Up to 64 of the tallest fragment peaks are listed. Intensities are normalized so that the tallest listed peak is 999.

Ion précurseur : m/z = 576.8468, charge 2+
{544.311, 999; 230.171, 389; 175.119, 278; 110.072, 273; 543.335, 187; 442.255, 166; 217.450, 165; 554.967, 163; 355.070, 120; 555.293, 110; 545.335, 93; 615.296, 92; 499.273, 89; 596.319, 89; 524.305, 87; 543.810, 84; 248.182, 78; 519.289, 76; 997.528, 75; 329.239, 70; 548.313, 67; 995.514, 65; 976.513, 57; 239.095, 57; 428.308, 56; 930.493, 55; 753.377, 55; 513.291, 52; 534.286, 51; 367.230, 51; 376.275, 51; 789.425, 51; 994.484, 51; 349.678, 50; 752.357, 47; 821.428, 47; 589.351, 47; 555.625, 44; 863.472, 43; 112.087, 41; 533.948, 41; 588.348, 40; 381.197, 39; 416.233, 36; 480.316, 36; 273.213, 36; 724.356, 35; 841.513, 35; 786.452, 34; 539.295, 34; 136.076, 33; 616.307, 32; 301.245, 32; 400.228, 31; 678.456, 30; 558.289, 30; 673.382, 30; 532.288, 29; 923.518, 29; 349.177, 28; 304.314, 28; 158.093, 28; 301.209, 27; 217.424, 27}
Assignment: [TMT6plex]-HIVVYHR
Confidence in the match: 95%
Close rivals: none
PTMs: a TMT 6/10/11-plex tag on the N-terminus; Molecular formula: C51[13C]4H86N15[15N]O11; Monoisotopic mass: 1151.6767 Da; Precursor error: +2.1 ppm; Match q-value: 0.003; Protein match: Carnitine O-palmitoyltransferase 1, liver isoform (Cpt1a, P32198); Measured neutral mass: 1151.679 Da; Order not shown by the fragments: none
Assigned peaks: immonium H = 110.072, immonium R-NH3 = 112.087, immonium Y = 136.076, y1-NH3 = 158.093, y1 = 175.119, tag ion = 230.171, b1 = 367.230, b2 = 480.316, y5 = 673.382, b4 = 678.456, y6 = 786.452, b5 = 841.513

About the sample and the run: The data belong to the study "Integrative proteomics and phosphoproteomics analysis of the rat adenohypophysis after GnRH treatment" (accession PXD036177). The sample originates from Rattus norvegicus. The sample: material: adenohypophysis; multiplexed conditions: negative control and GnRH (gonadorelin) treated. Enzyme: trypsin. For these measurements the instrument was Q Exactive HF and fragmentation was done by HCD.